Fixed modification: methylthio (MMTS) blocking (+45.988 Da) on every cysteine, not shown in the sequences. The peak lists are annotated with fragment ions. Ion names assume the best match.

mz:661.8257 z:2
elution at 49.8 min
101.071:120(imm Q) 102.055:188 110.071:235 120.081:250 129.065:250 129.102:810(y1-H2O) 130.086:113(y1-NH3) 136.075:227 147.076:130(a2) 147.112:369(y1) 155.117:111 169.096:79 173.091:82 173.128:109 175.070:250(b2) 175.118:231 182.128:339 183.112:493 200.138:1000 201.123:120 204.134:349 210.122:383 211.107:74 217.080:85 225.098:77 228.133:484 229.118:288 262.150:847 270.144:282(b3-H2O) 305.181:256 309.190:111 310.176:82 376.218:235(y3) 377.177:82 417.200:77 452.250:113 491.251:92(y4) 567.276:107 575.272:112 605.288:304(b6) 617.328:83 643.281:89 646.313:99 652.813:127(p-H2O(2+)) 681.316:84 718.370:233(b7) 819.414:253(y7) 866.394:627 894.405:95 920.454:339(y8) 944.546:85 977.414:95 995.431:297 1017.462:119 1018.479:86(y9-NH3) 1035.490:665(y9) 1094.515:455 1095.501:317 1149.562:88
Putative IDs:
  SSIDTTINDTQK (confidence 0.99)
Modifications: none | Elemental formula: C53H91N15O24 | Mass error: +0.5 ppm | Explained intensity: 31% | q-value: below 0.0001 | Taxon: Saccharomyces cerevisiae

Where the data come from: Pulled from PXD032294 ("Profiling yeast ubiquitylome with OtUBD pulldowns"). Sample origin: Saccharomyces cerevisiae. Conditions of this sample: material: whole cell lysate, affinity pulldown eluate; medium: YPD; time: mid-exponential phase. For digestion, trypsin was used. The instrument in this experiment was Q Exactive.